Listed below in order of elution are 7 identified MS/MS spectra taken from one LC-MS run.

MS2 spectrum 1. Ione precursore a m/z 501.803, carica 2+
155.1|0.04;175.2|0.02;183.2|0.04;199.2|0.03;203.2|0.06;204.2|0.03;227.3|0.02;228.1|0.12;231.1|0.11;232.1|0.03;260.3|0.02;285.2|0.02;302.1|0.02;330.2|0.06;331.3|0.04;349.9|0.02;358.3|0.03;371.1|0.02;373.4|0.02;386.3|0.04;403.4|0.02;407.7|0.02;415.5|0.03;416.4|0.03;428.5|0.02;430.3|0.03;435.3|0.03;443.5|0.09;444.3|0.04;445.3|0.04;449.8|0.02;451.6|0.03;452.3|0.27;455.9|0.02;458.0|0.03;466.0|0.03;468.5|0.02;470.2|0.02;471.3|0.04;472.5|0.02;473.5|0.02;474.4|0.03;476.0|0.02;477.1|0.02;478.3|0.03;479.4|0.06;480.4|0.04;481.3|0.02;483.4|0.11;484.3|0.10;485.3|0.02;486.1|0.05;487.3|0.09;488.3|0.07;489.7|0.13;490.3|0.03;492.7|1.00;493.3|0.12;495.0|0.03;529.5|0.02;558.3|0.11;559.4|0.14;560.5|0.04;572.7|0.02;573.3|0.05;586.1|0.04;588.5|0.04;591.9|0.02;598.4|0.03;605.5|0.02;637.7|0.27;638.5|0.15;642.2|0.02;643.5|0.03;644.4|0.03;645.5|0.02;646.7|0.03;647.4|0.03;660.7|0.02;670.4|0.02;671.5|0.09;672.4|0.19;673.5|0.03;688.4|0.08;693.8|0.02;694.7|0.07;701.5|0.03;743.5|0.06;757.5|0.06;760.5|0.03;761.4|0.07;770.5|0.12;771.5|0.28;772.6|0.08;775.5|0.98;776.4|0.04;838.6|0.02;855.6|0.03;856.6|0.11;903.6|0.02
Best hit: VKSEWIIK (confidence 99%)
Theoretical neutral mass: 1001.5910 Da | Share of listed intensity explained: 44% | Source protein: Zinc-containing alcohol dehydrogenase superfamily protein (NWMN_2272, A0A0H3KA68)
Fragment assignments:
492.7,p-H2O++
775.5,y6
452.3,y7++
559.4,y4
228.1,b2
856.6,b7
671.5,y5-NH3
443.5,y7-H2O++
688.4,y5
757.5,y6-H2O
743.5,b6
776.4,y6 M+1
560.5,y4 M+1
260.3,y2
838.6,b7-H2O
903.6,y7

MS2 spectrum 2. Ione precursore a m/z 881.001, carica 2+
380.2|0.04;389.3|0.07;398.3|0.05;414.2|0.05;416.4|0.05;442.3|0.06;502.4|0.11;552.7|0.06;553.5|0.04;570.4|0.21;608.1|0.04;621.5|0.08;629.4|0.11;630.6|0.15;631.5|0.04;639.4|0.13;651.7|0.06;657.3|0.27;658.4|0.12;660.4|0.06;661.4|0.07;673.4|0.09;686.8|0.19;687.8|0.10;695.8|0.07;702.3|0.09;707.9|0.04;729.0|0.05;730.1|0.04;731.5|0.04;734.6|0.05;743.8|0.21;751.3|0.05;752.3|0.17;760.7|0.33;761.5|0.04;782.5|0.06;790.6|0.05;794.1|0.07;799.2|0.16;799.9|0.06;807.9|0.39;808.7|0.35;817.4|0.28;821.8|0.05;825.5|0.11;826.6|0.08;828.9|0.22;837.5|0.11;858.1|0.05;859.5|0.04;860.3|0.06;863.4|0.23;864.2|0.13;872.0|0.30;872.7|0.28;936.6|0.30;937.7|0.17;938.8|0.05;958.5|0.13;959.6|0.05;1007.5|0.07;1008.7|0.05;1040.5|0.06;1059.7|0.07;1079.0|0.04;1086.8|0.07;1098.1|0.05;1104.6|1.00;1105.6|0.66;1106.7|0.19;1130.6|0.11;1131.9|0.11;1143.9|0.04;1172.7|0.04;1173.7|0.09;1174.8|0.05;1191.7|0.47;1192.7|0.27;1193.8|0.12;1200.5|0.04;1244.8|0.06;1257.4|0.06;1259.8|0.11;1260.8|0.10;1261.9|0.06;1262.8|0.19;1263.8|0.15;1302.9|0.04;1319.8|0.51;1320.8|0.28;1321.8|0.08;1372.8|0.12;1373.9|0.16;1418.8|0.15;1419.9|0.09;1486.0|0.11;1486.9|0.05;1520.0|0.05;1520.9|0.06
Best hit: KITVGASPAPHAEILEK (confidence 99%)
Theoretical neutral mass: 1759.9832 Da | Share of listed intensity explained: 58% | Source protein: Lipoprotein (NWMN_0782, A0A0H3K6X5)
Fragment assignments:
1104.6,y10
1105.6,y10 M+1
1319.8,y13
1191.7,y11
807.9,b16++ or y16-H2O++
760.7,y15++
872.0,p-H2O++
936.6,y8
1320.8,y13 M+1
1192.7,y11 M+1
657.3,b7
570.4,b6
1262.8,y12
937.7,y8 M+1
1418.8,y14
630.6,b13++
1263.8,y12 M+1
639.4,b7-H2O
1372.8,b14
658.4,b7 M+1
1130.6,b12
502.4,y4
1486.0,b15
629.4,a7
1259.8,b13
825.5,b9
1260.8,b13 M+1
1173.7,y11-H2O
702.3,y6
1419.9,y14 M+1
389.3,y3
1059.7,b11
1007.5,y9
660.4,y13++
1520.9,y15 M+1
442.3,b4
1520.0,y15
1174.8,y11-H2O M+1
1486.9,b15 M+1

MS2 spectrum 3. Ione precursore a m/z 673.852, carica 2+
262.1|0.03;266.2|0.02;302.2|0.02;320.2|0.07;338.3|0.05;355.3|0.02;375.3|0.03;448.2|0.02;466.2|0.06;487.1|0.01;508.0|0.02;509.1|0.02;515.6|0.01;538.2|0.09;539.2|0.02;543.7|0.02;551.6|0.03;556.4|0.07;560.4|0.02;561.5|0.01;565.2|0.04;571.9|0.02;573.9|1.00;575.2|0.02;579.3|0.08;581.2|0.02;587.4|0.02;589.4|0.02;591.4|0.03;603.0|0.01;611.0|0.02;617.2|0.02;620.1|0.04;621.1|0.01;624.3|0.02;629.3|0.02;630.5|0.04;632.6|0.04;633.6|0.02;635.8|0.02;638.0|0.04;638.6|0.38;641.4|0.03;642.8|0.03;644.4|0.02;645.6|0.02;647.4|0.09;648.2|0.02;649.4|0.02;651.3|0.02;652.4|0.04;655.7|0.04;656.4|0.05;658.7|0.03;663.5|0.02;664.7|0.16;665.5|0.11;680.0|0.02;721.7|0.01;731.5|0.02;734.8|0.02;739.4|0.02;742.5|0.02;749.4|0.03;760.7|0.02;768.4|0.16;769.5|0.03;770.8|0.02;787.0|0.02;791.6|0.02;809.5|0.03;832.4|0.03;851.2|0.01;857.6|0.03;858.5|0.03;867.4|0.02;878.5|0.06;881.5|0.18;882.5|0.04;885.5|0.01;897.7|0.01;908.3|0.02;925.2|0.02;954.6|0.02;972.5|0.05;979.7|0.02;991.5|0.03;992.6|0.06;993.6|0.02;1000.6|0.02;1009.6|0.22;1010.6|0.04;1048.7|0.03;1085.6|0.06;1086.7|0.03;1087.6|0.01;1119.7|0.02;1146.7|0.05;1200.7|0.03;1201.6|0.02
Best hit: SLHQLTEYIDK (confidence 99%)
Theoretical neutral mass: 1345.6878 Da | Share of listed intensity explained: 55% | Source protein: Teichoic acid biosynthesis protein B (tagB, A0A0H3K6K9)
Fragment assignments:
573.9,y9++
1009.6,y8
881.5,y7
664.7,p-H2O++
768.4,y6
538.2,y4
579.3,b5
320.2,b3-H2O
466.2,b4
992.6,y8-NH3
1085.6,b9
338.3,b3
972.5,b8
1146.7,y9
652.4,a6
1010.6,y8 M+1
882.5,y7 M+1
809.5,b7
375.3,y3
262.1,y2
1086.7,b9 M+1
1200.7,b10
991.5,y8-H2O
769.5,y6 M+1
1201.6,b10 M+1
993.6,y8-NH3 M+1
539.2,y4 M+1

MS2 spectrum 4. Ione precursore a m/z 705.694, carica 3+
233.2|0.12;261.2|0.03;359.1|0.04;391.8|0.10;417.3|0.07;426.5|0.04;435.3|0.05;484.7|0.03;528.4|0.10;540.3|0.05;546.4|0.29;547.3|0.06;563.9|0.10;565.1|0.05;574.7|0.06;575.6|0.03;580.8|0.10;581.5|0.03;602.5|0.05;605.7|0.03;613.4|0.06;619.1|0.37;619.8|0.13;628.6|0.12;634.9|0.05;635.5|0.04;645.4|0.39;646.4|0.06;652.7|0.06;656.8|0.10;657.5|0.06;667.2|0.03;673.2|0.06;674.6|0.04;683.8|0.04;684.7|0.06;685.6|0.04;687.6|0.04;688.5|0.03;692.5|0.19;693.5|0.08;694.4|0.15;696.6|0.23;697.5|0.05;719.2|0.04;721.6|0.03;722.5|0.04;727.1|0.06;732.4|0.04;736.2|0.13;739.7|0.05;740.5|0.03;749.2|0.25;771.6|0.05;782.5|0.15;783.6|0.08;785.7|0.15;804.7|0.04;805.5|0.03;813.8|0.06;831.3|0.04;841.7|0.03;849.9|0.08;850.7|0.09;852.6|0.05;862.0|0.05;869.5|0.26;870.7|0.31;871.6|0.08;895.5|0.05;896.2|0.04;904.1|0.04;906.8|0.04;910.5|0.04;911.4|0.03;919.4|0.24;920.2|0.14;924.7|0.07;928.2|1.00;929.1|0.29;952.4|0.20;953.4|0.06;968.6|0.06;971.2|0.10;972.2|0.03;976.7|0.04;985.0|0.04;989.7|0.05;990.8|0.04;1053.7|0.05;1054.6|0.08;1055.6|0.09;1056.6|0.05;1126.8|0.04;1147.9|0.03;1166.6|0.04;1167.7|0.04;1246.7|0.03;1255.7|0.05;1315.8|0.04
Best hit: FIDNELKEASVSHVEIER (confidence 99%)
Theoretical neutral mass: 2114.0644 Da | Share of listed intensity explained: 56% | Source protein: Small ribosomal subunit protein uS3 (rpsC, A6QJ86)
Fragment assignments:
928.2,y16++
645.4,y5
619.1,b5 or y16+++
870.7,y15++
546.4,y4
869.5,y7
749.2,y13++
692.5,y12++
782.5,y6
785.7,b14++
736.2,b13++
233.2,a2
628.6,y11++
656.8,y17+++
391.8,y6++
580.8,y15+++
971.2,b17++
563.9,y10++
528.4,y9++ or y4-H2O
1055.6,y9
849.9,b15++
783.6,y6 M+1
417.3,y3
968.6,y8
547.3,y4 M+1
646.4,y5 M+1
1255.7,y11
1056.6,y9 M+1
989.7,b8
990.8,b8 M+1
732.4,b6
1126.8,y10
261.2,b2
1246.7,b11

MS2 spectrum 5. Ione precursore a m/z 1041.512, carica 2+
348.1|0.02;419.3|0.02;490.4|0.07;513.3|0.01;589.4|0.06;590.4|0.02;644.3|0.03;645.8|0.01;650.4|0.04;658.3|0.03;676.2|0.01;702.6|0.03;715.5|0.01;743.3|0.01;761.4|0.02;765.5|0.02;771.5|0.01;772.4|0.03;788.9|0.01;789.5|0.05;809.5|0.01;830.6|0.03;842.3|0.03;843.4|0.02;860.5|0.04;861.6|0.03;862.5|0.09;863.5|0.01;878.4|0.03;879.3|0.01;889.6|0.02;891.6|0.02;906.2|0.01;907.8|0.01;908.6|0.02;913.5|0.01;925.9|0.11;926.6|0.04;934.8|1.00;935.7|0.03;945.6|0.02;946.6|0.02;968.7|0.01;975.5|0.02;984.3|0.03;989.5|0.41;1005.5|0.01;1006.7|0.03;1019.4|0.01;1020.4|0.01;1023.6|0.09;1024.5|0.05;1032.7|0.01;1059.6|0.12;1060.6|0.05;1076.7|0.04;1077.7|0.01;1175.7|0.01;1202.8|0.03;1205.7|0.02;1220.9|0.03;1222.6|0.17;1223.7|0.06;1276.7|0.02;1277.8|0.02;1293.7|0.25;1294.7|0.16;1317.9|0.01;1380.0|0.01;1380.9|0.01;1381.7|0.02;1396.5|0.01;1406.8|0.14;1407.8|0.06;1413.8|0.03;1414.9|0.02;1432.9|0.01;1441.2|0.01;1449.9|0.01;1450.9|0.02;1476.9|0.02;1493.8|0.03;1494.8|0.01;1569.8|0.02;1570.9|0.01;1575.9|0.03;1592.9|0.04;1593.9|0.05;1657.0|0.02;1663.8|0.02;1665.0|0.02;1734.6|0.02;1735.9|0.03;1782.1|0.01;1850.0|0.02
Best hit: DVPNSYIAYNDQIVAANSK (confidence 99%)
Theoretical neutral mass: 2081.0065 Da | Share of listed intensity explained: 67% | Source protein: ABC transporter, substrate-binding protein (NWMN_0173, A0A0H3KDN6)
Fragment assignments:
934.8,y17++
1293.7,y12
1222.6,y11
1294.7,y12 M+1
1406.8,y13
1059.6,y10
925.9,y17-H2O++ or y17-NH3++
1023.6,b9
490.4,y5
1223.7,y11 M+1
1407.8,y13 M+1
589.4,y6
1024.5,b9 M+1
1060.6,y10 M+1
1593.9,b14 M+1
789.5,b7
860.5,b8
1592.9,b14
984.3,y18++
658.3,b6-H2O
1493.8,b13
1006.7,b9-NH3
830.6,y8
861.6,b8 M+1
702.6,y7
772.4,b7-NH3
842.3,b8-H2O
1575.9,b14-NH3
419.3,y4
1276.7,y12-NH3
945.6,y9
1569.8,y14
348.1,y3
1277.8,y12-NH3 M+1
590.4,y6 M+1
1494.8,b13 M+1
1570.9,y14 M+1

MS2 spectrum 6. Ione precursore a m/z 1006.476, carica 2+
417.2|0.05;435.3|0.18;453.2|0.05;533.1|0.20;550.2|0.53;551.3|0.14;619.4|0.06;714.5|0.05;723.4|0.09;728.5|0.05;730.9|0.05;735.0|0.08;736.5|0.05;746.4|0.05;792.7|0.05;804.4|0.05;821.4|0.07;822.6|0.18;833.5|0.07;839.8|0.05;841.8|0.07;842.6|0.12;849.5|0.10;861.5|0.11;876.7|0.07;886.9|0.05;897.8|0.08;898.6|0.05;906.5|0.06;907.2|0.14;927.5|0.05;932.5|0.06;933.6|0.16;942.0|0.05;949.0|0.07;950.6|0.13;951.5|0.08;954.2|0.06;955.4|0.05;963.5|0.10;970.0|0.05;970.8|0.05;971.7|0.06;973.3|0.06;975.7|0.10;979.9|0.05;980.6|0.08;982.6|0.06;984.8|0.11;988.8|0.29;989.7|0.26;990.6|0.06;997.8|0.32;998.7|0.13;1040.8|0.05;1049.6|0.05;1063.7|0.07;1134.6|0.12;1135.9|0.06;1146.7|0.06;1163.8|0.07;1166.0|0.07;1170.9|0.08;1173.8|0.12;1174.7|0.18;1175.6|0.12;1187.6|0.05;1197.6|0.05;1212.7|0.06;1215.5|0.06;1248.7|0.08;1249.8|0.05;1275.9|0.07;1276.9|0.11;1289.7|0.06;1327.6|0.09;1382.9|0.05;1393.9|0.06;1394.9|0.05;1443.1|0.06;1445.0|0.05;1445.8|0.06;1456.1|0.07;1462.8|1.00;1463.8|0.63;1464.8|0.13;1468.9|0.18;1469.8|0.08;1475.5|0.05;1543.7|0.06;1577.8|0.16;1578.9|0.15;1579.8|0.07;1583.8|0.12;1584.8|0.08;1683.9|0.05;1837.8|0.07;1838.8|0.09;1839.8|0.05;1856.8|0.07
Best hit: RYDDWINSFNAC[Carbamidomethyl]PVVR (confidence 99%)
Theoretical neutral mass: 2010.9370 Da | Share of listed intensity explained: 38% | Source protein: Uncharacterized protein (NWMN_0518, A0A0H3K765)
Fragment assignments:
1462.8,y12
1463.8,y12 M+1
550.2,b4
997.8,p-H2O++
533.1,b4-NH3
435.3,b3
1577.8,y13
1578.9,y13 M+1
551.3,b4 M+1
1276.9,y11
849.5,b6
963.5,b7
1838.8,y15-NH3
821.4,a6
1445.8,y12-NH3
1839.8,y15-NH3 M+1
417.2,b3-H2O
1197.6,b9
736.5,b5
1049.6,y9

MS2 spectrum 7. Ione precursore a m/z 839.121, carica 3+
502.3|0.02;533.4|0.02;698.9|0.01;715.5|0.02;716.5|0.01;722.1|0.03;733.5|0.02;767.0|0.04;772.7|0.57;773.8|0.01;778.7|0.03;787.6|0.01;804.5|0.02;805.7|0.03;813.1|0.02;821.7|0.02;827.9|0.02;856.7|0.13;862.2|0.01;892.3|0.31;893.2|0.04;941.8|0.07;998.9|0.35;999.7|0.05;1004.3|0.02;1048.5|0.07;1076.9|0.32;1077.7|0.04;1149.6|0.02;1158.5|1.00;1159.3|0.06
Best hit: TVYGVNVAGVLWGIQAAHEQFKK (confidence 90%)
Theoretical neutral mass: 2514.3383 Da | Share of listed intensity explained: 87% | Source protein: Diacetyl reductase [(S)-acetoin forming] (butA, P66775)
Fragment assignments:
1158.5,y21++
772.7,y21+++
998.9,y18++
1076.9,y20++
892.3,y16++
856.7,y15++
941.8,y17++
1048.5,y19++
778.7,y13++
722.1,y12++
533.4,y4-NH3
804.5,b8

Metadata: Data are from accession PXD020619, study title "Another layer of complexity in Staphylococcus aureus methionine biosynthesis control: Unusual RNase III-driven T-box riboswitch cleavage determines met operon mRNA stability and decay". Source organism: Staphylococcus aureus subsp. aureus str. Newman. Sample details: strain: Newman; material: cells; medium: chemically defined medium without methionine; treatment: methionine addition after methionine deprivation; dose: 10 mM methionine; time: 240 min after methionine addition; method: Orbitrap Elite, label-free. enzyme=trypsin. Precursor fragmentation: CID. MS2 resolution: low (0.5 m/z tolerance).